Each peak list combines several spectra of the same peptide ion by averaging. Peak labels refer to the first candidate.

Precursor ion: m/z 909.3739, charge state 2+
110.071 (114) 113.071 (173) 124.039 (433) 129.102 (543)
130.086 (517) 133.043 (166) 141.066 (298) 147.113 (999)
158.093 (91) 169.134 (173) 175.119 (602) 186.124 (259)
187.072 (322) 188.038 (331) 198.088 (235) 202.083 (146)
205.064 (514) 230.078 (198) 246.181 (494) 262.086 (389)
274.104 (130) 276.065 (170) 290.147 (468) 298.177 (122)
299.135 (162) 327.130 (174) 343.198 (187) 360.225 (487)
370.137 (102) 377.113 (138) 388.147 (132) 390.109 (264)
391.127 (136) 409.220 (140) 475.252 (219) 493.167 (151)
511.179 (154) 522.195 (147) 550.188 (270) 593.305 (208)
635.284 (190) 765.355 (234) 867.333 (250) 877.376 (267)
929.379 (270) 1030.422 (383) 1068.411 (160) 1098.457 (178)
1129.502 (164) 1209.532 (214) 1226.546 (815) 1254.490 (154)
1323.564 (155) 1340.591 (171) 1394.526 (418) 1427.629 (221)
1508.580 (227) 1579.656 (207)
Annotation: y(1)-H2O+ = 129.102, y(1)-NH3+ = 130.086, C(cam) immonium = 133.043, b(2)-CH4SO+ = 141.066, y(1)+ = 147.113, b(3)-CH4SO+ = 198.088, b(2)+ = 205.064, y(2)+ = 246.181, b(3)+ = 262.086, GES internal = 274.104, PVT internal = 298.177, SNP internal = 299.135, b(4)-CH4SO+ = 327.130, y(3)-NH3+ = 343.198, y(3)+ = 360.225, GESN internal = 388.147, b(4)+ = 391.127, parent-CH4SO++ = 877.376, y(8)+ = 929.379, y(9)+ = 1030.422, y(10)+ = 1129.502, y(11)+ = 1226.546, y(12)-NH3+ = 1323.564, y(12)+ = 1340.591, b(14)-CH4SO+ = 1394.526, y(13)+ = 1427.629, b(15)-CH4SO+ = 1508.580
Sequence: GM[Oxidation]GESNPVTGNTC[Carbamidomethyl]DNVK with a sodium ion in place of a proton (+21.982 Da) (unlocalised)
How sure: confident
Could also be: none in contention
Taxon: Escherichia coli

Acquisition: Derived from Escherichia coli. Fragmentation was done with HCD.